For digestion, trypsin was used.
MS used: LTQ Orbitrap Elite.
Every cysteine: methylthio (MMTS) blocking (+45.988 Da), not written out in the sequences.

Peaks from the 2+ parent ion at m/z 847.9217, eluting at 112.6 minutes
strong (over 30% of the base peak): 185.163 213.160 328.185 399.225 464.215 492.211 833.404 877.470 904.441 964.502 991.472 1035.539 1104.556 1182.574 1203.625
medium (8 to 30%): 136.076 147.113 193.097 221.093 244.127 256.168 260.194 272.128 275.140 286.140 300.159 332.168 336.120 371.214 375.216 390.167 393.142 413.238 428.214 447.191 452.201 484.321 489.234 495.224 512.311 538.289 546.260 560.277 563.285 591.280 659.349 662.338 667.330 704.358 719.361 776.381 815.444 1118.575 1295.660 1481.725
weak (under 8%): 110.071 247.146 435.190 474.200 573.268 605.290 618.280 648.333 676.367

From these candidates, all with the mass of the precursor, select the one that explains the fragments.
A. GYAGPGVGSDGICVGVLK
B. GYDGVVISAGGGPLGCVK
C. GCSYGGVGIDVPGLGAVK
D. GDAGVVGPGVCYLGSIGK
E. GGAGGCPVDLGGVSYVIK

B, sequence GYDGVVISAGGGPLGCVK.

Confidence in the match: probable
Matched peaks: 147.113 = y1; 452.201 = y4; 662.338 = y6; 719.361 = y7; 776.381 = y8; 833.404 = y9; 904.441 = y10; 991.472 = y11; 1104.556 = y12; 1203.625 = y13; 221.093 = b2; 336.120 = b3; 393.142 = b4; 492.211 = b5; 591.280 = b6; 704.358 = b7; 474.200 = b5-H2O; 573.268 = b6-H2O; 193.097 = a2; 464.215 = a5; 563.285 = a6; 676.367 = a7; 256.168 = internal GVV; 435.190 = internal YDGV; 136.076 = Imm-Y
Likely also present: LVDALM(ox)ASPLEYDLK, charge 2, m/z 847.44; its peaks: 213.160 = b2; 328.185 = b3; 399.225 = b4; 512.311 = b5; 538.289 = y4; 659.349 = b6; 667.330 = y5; 877.470 = y7; 964.502 = y8; 1035.539 = y9; 1182.574 = y10; 1295.660 = y11; 1481.725 = y13